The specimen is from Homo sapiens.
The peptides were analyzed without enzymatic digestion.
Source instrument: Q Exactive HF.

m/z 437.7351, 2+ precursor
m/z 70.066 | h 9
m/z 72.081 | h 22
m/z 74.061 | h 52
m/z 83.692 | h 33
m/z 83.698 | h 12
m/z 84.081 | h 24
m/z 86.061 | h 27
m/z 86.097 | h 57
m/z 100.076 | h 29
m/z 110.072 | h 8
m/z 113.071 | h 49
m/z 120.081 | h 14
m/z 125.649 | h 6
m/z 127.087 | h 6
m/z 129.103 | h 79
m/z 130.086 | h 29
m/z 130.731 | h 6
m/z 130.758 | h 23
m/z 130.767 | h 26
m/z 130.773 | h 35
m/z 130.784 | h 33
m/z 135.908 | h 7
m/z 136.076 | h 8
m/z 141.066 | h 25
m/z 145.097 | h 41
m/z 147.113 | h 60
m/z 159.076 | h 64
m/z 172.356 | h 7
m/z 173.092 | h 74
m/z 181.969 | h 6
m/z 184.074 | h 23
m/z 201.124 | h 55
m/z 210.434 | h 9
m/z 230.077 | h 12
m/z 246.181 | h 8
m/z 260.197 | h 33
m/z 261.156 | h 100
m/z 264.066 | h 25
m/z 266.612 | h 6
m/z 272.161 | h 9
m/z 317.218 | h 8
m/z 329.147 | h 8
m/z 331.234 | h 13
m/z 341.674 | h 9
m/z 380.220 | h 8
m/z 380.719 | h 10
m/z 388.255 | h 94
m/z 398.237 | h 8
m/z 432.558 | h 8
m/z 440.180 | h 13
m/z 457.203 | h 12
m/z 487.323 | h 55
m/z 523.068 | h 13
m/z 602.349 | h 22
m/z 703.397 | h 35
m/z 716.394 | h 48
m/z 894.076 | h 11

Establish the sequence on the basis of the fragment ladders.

The precursor, m/z 437.7351 with charge state 2+, has neutral mass 873.456 Da.

The y ions, taken from the C-terminus, build up from water plus a proton (19.018):
y1 147.113: +128.095 = K
y2 260.197: +113.084 = L/I
y3 331.234: +71.037 = A
y4 388.255: +57.021 = G
y5 487.323: +99.068 = V
y6 602.349: +115.026 = D
y7 716.394: +114.045 = N
Gap between the last y ion and the whole peptide (MH+): 158.07 = a gap that could be A + S, or G + T

Partial sequence: [158.07 Da]NDVGALK. Mass does not tell L from I, so L stands for either.

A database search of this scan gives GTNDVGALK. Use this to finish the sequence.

- GT: calculated 158.069, observed 158.07
Calculated mass 873.456 Da; observed 873.456 Da.

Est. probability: 0.99
Marked peaks: 72.081 imm(V) | 74.061 imm(T) | 84.081 imm(K-NH3) | 86.097 imm(L/I) | 129.103 y1-H2O+ | 130.086 y1-NH3+ | 141.066 b2-H2O+ | 147.113 y1+ | 159.076 b2+ | 260.197 y2+ | 329.147 internal NDV | 331.234 y3+ | 388.255 y4+ | 487.323 y5+ | 602.349 y6+ | 716.394 y7+